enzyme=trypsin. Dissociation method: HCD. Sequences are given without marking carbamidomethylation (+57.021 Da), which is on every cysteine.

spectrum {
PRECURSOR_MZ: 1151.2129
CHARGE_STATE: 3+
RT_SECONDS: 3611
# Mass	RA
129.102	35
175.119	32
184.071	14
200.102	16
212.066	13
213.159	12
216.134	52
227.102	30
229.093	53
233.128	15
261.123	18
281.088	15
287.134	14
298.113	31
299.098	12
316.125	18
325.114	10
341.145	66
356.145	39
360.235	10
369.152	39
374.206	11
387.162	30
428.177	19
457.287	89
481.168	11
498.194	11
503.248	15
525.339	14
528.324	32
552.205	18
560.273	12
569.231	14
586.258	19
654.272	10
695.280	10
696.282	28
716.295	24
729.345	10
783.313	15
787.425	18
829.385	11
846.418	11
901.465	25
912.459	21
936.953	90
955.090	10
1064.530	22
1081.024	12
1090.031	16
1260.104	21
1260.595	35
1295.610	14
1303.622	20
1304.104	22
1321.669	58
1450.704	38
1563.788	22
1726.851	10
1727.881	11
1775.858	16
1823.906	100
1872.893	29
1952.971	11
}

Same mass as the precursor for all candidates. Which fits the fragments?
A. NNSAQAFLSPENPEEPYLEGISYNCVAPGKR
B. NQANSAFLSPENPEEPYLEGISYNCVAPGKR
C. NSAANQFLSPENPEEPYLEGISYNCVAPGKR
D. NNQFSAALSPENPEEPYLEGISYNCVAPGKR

Select A (NNSAQAFLSPENPEEPYLEGISYNCVAPGKR).

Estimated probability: 0.99
Fragment ions: 1823.91: y16 | 457.29: y4 | 341.15: int PEN | 1321.67: y12 | 229.09: b2 | 356.15: int PEE | 369.15: b4-H2O | 1450.70: y13 | 175.12: y1 | 528.32: y5 | 298.11: b3-H2O | 227.10: int PE | 387.16: b4 | 696.28: int PENPEE | 901.47: y8 | 716.30: b7-NH3 | 1563.79: y14 | 1064.53: y9 | 1260.10: y22++ | 912.46: y16++ | 1303.62: y23++ | 586.26: b6 | 428.18: int SPEN | 316.13: b3 | 787.43: y7 | 261.12: int PY | 1090.03: y19++ | 200.10: int AQ | 233.13: int PY-CO | 503.25: int EPYL | 287.13: int SAQ | 569.23: b6-NH3 | 212.07: b2-NH3 | 1081.02: y19-H2O++ | 299.10: b3-NH3 | 560.27: int PYLEG | 374.21: int PYL | 829.39: b8-NH3 | 846.42: b8 | 498.19: b5-NH3 | 729.35: int PEEPYL | 360.24: y3 | 1726.85: y15